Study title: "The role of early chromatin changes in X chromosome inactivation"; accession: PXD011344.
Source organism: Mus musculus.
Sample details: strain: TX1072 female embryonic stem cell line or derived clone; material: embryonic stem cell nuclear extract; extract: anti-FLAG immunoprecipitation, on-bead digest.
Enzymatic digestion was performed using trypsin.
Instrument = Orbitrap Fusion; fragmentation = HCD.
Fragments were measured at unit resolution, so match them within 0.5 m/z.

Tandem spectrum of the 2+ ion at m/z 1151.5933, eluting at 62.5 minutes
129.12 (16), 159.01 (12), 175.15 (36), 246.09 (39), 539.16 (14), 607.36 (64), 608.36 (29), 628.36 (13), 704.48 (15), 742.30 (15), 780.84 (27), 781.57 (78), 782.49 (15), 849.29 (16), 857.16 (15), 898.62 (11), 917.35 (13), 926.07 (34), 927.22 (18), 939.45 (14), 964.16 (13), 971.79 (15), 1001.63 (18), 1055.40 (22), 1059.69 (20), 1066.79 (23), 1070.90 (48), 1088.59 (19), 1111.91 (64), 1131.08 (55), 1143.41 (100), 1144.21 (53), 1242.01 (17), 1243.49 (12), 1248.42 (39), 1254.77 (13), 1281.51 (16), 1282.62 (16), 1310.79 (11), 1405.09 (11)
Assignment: AGTLQVGDRVLSINGVDMTEAR (fairly high)
Calculated mass: 2301.1747 Da; Error: -1.1 ppm; Matched intensity: 34%; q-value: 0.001; Source protein: Protein scribble homolog (Scrib, Q80U72); Species: Mus musculus; Observed mass: 2301.172 Da; Order not fixed by the main ion series: A1-G2, T3-D8, V10-I13, N14-D17, M18-E20
Assigned peaks: 175.15 -> y1; 246.09 -> y2; 607.36 -> y5; 780.84 -> y14^2+; 129.12 -> b2; 742.30 -> b8; 898.62 -> b9; 1310.79 -> b13; 1088.59 -> y10-NH3; 1143.41 -> precursor-NH3^2+; 608.36 -> y5 isotope